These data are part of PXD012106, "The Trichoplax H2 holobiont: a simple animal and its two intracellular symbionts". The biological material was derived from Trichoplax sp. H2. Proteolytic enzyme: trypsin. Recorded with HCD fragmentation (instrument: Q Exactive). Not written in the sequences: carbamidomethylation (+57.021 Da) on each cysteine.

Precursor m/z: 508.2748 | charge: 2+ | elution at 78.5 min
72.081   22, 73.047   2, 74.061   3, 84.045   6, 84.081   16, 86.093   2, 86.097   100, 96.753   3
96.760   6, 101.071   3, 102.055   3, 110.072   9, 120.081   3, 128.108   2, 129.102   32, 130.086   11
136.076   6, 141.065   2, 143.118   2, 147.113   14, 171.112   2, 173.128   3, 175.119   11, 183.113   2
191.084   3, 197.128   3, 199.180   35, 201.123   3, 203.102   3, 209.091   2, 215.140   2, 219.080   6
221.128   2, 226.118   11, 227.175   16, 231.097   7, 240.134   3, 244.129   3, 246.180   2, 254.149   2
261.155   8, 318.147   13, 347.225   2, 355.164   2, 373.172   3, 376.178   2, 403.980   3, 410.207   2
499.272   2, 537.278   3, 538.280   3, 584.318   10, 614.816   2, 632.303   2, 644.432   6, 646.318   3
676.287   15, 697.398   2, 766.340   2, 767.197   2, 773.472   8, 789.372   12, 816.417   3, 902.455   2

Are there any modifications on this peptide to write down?
No, there is none to report.

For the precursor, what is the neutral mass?
1014.535 Da, from (m/z − 1.00728) × 2.

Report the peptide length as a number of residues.
It contains 9 residues.

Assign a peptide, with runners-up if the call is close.
1. ILIGNEDNK (firm, 99%)

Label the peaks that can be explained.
{"84.045": "Imm-E-18", "84.081": "Imm-K-17", "86.097": "Imm-L/I", "102.055": "Imm-E", "129.102": "y1-18", "130.086": "y1-17", "143.118": "internal IG-28", "147.113": "y1", "171.112": "internal IG", "199.180": "a2", "227.175": "b2", "244.129": "y2-17", "261.155": "y2", "376.178": "y3", "499.272": "parent-18^2+", "676.287": "y6", "789.372": "y7", "902.455": "y8"}

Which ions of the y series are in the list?
y1, y2, y3, y6, y7 and y8.

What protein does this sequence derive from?
RanBD1 domain-containing protein (TRIADDRAFT_6846, B3RJL7, Trichoplax adhaerens), residues 54 to 62.

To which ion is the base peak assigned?
Peak at m/z 86.097, assigned Imm-L/I: the immonium ion of leucine or isoleucine.

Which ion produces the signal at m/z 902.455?
Ion y8 is the peak at m/z 902.455: the last 8 residues (LIGNEDNK), charge 1+.